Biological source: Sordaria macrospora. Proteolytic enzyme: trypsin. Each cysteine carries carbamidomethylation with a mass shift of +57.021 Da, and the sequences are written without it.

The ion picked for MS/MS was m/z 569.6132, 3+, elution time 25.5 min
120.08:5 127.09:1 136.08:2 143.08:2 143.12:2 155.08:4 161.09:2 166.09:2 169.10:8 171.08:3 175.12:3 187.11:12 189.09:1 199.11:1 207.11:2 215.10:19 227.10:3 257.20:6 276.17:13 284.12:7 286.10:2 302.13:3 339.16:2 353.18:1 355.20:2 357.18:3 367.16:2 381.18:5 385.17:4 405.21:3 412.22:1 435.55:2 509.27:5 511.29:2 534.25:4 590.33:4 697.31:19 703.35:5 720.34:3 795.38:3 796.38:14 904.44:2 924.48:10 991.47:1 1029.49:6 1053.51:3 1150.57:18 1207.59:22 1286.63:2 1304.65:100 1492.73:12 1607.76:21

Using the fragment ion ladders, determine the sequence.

A neutral mass of 1705.818 Da follows from the precursor at m/z 569.6132 with charge 3+.

With water plus a proton (19.018) as the starting point, the y ladder from the C-terminus reads:
y1 175.12: +156.10 = R
y2 276.17: +101.05 = T
y3 405.21: +129.04 = E
y4 534.25: +129.04 = E
y5 697.31: +163.06 = Y
y6 796.38: +99.07 = V
y7 924.48: +128.10 = K
y8 1053.51: +129.03 = E
y9 1150.57: +97.06 = P
y10 1207.59: +57.02 = G
y11 1304.65: +97.06 = P
y13 1492.73: +188.08 = possibly G + M, or S + T (order not shown)
y14 1607.76: +115.03 = D
The gap from the last y ion to the whole peptide (MH+) is 99.07, which corresponds to V

For the b series, read from the N-terminus and start from a proton (1.007):
b2 215.10: +214.09 = possibly D + V (order not shown)
b3 302.13: +87.03 = S

Given the precursor mass, the b ion at 302.13 and the y ion at 1304.65 break bonds that are 101.05 apart: T

Calculated mass 1705.816 Da; matched peptide VDSTPGPEKVYEETR.

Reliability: confident, 99%
Fragment annotation: internal PG-CO at 127.09, Y immonium at 136.08, internal PG at 155.08, internal ST-CO at 161.09, internal ST-H2O at 171.08, y(1) at 175.12, a(2) at 187.11, internal ST at 189.09, internal TP at 199.11, b(2) at 215.10, internal PE at 227.10, y(2) at 276.17, b(3)-H2O at 284.12, b(3) at 302.13, internal TPGP at 353.18, internal PEK at 355.20, internal PGPE at 381.18, b(4)-H2O at 385.17, y(3) at 405.21, internal GPEK at 412.22, internal PGPEK at 509.27, y(4) at 534.25, y(5) at 697.31, y(12)++ at 703.35, y(14)-H2O++ at 795.38, y(6) at 796.38, y(7) at 924.48, y(8) at 1053.51, y(9) at 1150.57, y(10) at 1207.59, y(11)-H2O at 1286.63, y(11) at 1304.65, y(13) at 1492.73, y(14) at 1607.76